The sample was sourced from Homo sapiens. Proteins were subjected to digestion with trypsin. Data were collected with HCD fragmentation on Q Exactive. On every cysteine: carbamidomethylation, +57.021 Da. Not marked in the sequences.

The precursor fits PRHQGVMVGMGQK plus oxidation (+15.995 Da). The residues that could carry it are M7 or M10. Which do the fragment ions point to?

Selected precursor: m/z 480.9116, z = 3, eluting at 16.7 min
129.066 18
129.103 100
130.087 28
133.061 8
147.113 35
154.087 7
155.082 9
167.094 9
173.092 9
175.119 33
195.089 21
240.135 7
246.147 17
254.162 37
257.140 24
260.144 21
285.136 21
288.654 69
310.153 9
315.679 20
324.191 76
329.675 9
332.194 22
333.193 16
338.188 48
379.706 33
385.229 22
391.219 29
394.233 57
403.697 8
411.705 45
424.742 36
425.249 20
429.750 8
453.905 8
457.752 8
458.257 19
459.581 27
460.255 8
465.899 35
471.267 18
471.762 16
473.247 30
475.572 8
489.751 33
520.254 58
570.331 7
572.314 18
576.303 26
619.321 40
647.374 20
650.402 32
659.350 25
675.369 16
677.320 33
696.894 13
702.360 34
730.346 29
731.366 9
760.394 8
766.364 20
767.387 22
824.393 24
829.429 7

b7++ at 411.705, y5+ at 520.254 and y6+ at 619.321 will fit M7 but will not fit M10. Position of the modification: M7. Written out: PRHQGVM[Oxidation]VGMGQK.

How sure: 0.99
Labelled peaks: {"129.103": "y1-H2O+", "130.087": "y1-NH3+", "147.113": "y1+", "254.162": "b2+", "260.144": "b4++", "288.654": "b5++", "329.675": "b6-NH3++", "332.194": "y3+", "338.188": "b6++", "391.219": "b3+", "411.705": "b7++", "459.581": "precursor-CH4SO+++", "489.751": "b9++", "520.254": "y5+", "576.303": "b5+", "619.321": "y6+", "647.374": "a6+", "675.369": "b6+", "702.360": "y7-CH4SO+", "766.364": "y7+"}